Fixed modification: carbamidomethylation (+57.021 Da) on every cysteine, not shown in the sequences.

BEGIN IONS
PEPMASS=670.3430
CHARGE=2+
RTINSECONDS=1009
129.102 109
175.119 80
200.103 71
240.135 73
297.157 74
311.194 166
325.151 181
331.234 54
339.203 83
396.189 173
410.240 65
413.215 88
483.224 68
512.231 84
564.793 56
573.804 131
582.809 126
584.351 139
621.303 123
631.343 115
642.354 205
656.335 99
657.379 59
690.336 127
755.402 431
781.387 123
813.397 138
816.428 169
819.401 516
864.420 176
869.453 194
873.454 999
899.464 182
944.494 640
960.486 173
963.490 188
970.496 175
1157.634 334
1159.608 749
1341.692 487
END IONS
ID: [-17.0265]-QAAAAAGGGAAAGLSGR, good
Modified residues: cyclisation to pyroglutamate on the N-terminus | Monoisotopic mass: 1338.6640 Da | Share of listed intensity explained: 30% | Protein: RING-type domain-containing protein (CHLRE_10g422050v5, A0A2K3D986) | Position in protein: 734-750 | Species: Chlamydomonas reinhardtii | Precursor neutral mass: 1338.671 Da | Order not fixed by the main ion series: Q1-A4, G8-A10, A11-G16
Annotated peaks:
* 175.119 = y1
* 200.103 = internal-AAG
* 297.157 = a4
* 325.151 = b4
* 396.189 = b5
* 631.343 = y7
* 816.428 = y10
* 873.454 = y11
* 944.494 = y12

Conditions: Species sampled: Chlamydomonas reinhardtii. Experimental condition: material: cells, membrane-enriched pellet; treatment: UV-B; time: 16 h; medium: High Salt Medium. Proteolysis: trypsin. Instrument used: Q Exactive HF.